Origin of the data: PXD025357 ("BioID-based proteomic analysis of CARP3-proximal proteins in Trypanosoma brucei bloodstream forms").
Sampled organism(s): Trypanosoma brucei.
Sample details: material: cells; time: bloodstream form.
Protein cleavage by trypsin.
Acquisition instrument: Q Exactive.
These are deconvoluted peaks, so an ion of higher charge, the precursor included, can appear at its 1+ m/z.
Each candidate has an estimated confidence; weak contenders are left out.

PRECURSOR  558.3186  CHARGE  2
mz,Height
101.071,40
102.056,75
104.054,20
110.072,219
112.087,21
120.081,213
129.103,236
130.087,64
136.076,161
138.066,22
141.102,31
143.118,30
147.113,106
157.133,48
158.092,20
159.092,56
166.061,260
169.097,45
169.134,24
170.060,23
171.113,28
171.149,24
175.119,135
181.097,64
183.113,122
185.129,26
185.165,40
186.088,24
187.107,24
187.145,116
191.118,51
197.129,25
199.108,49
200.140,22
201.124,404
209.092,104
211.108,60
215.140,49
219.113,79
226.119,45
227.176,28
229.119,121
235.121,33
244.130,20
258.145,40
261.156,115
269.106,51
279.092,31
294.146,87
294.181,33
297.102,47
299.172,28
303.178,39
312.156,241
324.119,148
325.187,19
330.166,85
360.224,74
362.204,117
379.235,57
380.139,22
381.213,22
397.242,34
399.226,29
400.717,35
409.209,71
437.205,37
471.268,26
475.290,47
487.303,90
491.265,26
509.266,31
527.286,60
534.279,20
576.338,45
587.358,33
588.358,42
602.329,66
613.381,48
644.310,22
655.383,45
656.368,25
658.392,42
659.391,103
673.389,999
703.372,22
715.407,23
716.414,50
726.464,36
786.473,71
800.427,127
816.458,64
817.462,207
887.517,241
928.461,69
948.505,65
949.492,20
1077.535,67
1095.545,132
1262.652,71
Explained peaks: 101.071 -> Imm-Q | 102.056 -> a1 | 129.103 -> y1-H2O | 130.087 -> y1-NH3 | 147.113 -> y1 | 201.124 -> a2 | 211.108 -> b2-H2O | 229.119 -> b2 | 258.145 -> y2-NH3 | 312.156 -> b3-H2O | 330.166 -> b3 | 362.204 -> y3 | 399.226 -> internal PTLS | 475.290 -> y4 | 527.286 -> internal PTLSQ | 576.338 -> y5 | 655.383 -> y6-H2O | 656.368 -> y6-NH3 | 673.389 -> y6 | 786.473 -> y7 | 887.517 -> y8
Top hit: EVTLPTLSQK - confident
Elemental formula: C49H86N12O17
Precursor error: -0.7 ppm
Share of listed intensity explained: 40%
Backbone bonds with an ion: 7 of 9
Protein: ATP-dependent DEAD/H RNA helicase, putative (Tb03.48O8.220, Q582X2)
Position in protein: 384-393
Organism: Trypanosoma brucei
Order not shown by the fragments: E1-V2, S8-Q9